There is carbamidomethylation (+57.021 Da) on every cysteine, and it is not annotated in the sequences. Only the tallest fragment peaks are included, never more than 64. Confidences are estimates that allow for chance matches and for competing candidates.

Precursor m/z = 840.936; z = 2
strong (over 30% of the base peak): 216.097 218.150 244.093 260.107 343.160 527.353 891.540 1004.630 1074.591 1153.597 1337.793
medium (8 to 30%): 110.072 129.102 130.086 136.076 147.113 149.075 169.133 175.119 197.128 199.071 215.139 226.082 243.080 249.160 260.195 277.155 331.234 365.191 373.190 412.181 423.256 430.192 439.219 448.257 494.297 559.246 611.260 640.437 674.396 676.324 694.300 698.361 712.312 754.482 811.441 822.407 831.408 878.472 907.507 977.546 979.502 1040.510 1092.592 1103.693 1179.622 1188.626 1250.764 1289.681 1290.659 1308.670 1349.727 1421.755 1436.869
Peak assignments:
129.10 y1-H2O
130.09 y1-NH3
136.08 imm. Y
147.11 y1
243.08 b2-NH3
260.11 b2
260.20 y2
373.19 b3
423.26 y3
494.30 y4
979.50 y8
1074.59 y9-H2O
1092.59 y9
1179.62 y10
1290.66 y11-H2O
1308.67 y11
1421.76 y12
Leading candidate: MQIESLNEELAYLK (prob. 0.99)
Mods: none; Elemental formula: C74H121N17O25S; Monoisotopic mass: 1679.8440 Da; Matched intensity: 30%; Cleavages seen: 9 of 13; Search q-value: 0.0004; Observed mass: 1679.857 Da; Cleavage: one end was not made by the enzyme; Residues the ladder does not order: M1-Q2, N7-L10

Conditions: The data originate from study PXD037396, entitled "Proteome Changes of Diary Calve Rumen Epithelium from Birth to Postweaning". The biological material was derived from Bos taurus. Recorded for this sample: strain: Holstein; material: rumen epithelium. The sample was digested using trypsin. These are HCD spectra acquired on Q Exactive HF.